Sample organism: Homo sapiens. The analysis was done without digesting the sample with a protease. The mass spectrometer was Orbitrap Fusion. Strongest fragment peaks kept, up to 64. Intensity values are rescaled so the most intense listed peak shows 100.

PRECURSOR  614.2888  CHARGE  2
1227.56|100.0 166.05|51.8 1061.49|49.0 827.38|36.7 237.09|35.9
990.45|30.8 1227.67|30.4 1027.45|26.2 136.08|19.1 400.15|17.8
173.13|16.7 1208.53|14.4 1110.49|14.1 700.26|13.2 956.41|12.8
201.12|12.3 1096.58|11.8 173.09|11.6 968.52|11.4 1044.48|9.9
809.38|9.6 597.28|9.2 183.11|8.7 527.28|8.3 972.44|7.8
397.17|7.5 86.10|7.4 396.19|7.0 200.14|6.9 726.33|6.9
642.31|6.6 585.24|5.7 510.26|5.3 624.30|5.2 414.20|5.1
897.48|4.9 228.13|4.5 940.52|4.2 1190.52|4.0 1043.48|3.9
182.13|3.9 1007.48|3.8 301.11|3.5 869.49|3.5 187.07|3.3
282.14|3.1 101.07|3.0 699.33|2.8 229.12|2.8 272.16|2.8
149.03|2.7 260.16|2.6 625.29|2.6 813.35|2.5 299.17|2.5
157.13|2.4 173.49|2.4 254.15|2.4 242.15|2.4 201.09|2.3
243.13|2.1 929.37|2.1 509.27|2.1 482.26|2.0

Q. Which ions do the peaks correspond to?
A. 597.28: y5, 726.33: y6 +E, 956.41: y8 +ET, 1027.45: y9 +A, 201.12: b2 +SL, 272.16: b3 +A, 1007.48: b9, 1110.49: b10 +C, 183.11: b2-H2O, 254.15: b3-H2O, 414.20: b8-NH3²⁺, 990.45: b9-NH3, 173.13: a2, 1227.56: parent, 86.10: L/I immonium, 136.08: Y immonium

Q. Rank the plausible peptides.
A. SLAETEGRYCV [0.99]
Probable co-eluting peptide: QVADIDGQYAM[Oxidation] [z=2] - 166.05: y1, 228.13: b2, 237.09: y2, 299.17: b3, 400.15: y3, 527.28: b5, 585.24: y5, 642.31: b6, 699.33: b7, 700.26: y6, 813.35: y7, 1061.49: b10